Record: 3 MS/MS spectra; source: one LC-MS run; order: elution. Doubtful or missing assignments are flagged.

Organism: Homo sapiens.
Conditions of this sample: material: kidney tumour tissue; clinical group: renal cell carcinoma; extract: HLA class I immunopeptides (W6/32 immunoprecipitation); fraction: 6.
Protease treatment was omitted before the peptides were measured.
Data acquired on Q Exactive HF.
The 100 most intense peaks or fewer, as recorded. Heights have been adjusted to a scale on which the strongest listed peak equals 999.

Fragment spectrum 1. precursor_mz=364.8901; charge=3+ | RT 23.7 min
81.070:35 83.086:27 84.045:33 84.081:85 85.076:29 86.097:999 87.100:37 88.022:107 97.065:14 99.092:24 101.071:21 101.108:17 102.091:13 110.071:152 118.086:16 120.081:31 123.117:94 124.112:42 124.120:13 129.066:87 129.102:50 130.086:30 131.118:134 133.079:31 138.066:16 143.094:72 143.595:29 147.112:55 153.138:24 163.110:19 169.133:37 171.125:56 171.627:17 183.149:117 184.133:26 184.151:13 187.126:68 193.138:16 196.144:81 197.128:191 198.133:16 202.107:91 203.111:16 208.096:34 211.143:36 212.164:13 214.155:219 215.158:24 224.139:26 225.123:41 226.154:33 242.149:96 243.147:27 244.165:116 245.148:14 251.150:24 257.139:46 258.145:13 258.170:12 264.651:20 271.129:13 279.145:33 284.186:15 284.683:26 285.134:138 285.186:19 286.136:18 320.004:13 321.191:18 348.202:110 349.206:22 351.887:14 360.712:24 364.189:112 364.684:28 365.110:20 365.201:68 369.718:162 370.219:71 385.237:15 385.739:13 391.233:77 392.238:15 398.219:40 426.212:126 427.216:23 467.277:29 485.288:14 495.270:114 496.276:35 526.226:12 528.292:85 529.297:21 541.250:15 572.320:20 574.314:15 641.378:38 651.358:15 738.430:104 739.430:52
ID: LQIPIHFPK [99%]
Modifications: none
Error: -0.6 ppm
Protein: Glutathione S-transferase kappa 1 (GSTK1, Q9Y2Q3)
Organism: Homo sapiens
Measured neutral mass: 1091.648 Da
Marked peaks: 147.11 -> y1+; 244.17 -> y2+; 391.23 -> y3+; 528.29 -> y4+; 264.65 -> y4++; 641.38 -> y5+; 321.19 -> y5++; 738.43 -> y6+; 369.72 -> y6++; 242.15 -> b2+; 129.10 -> y1-H2O+; 130.09 -> y1-NH3+; 226.15 -> y2-H2O+; 224.14 -> b2-H2O+; 225.12 -> b2-NH3+; 214.16 -> a2+; 183.15 -> internal IP-CO; 211.14 -> internal IP; 251.15 -> internal IH; 257.14 -> internal HF-CO; 285.13 -> internal HF; 348.20 -> internal PIH; 398.22 -> internal IHF; 495.27 -> internal PIHF; 84.05 -> immonium Q-NH3; 84.08 -> immonium K-NH3; 86.10 -> immonium L/I; 101.07 -> immonium Q; 101.11 -> immonium K; 110.07 -> immonium H; 120.08 -> immonium F; 87.10 -> immonium L/I iso1; 184.15 -> internal IP-CO iso1; 215.16 -> a2+ iso1; 258.15 -> internal HF-CO iso1; 286.14 -> internal HF iso1; 349.21 -> internal PIH iso1; 370.22 -> y6++ iso1; 392.24 -> y3+ iso1; 496.28 -> internal PIHF iso1; 529.30 -> y4+ iso1; 739.43 -> y6+ iso1

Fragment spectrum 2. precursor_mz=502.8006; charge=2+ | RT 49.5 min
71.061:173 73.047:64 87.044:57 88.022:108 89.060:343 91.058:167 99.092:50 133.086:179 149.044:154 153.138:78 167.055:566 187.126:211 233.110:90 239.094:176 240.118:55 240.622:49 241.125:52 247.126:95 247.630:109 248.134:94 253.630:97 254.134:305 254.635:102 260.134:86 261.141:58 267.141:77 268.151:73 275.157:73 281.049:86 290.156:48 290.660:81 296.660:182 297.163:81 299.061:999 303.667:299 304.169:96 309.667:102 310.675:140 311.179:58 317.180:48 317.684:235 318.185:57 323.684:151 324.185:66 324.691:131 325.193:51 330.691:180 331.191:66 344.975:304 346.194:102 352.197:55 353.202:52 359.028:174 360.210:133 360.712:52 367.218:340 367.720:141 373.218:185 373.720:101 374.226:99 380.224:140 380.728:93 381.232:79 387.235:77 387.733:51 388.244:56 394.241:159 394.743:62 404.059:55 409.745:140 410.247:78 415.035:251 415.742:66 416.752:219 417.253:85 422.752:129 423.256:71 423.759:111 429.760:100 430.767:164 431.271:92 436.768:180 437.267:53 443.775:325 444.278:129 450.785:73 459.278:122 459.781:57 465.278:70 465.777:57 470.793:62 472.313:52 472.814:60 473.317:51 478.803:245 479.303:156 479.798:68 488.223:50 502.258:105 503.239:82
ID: no peptide assigned
Measured neutral mass: 1003.587 Da

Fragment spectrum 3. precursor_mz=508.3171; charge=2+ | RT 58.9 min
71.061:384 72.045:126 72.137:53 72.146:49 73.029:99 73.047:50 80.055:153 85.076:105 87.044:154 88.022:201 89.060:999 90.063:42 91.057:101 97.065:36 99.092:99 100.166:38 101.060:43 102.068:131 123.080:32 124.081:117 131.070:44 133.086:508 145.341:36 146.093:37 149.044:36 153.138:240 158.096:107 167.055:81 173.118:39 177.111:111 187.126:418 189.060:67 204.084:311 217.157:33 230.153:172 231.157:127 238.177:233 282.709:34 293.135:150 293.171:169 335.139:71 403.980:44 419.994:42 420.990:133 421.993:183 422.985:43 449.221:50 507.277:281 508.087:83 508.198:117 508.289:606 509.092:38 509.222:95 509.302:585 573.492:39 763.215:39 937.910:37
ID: unidentified
Measured neutral mass: 1014.620 Da